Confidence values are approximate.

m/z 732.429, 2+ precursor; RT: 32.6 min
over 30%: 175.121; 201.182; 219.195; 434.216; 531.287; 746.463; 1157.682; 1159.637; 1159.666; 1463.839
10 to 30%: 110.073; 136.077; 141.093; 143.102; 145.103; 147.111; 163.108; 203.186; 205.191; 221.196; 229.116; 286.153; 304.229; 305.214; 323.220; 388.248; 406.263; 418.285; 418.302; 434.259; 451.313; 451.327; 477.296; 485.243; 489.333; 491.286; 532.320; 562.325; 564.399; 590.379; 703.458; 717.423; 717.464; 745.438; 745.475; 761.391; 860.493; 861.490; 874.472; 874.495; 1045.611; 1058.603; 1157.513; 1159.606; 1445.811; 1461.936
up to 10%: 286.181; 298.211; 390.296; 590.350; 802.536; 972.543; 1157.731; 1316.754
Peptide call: (itraq8)-TALLVIDMQR (99%)
Mods: an iTRAQ 8-plex tag on the N-terminus | Molecular formula: C57[13C]7H114N17[15N]O18S | Calculated mass: 1462.8484 Da | Bonds covered: 7 of 9 | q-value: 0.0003 | Observed mass: 1462.843 Da
Assignments: y3 (434.216); y1 (175.121); y9 (1058.603); whole tag (305.214); y7 (874.472); y2-NH3 (286.153); b4 (703.458); b3 (590.379); b2 (477.296); b1 (406.263); y6 (761.391); b5 (802.536)

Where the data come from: Sample species: Arachis hypogaea. Sample details: run type: fraction series; material: shell; extract: high-pH reversed-phase peptide fraction; itraq channels: mixed treatment conditions. Protease: trypsin. Instrument for these spectra: TripleTOF 5600.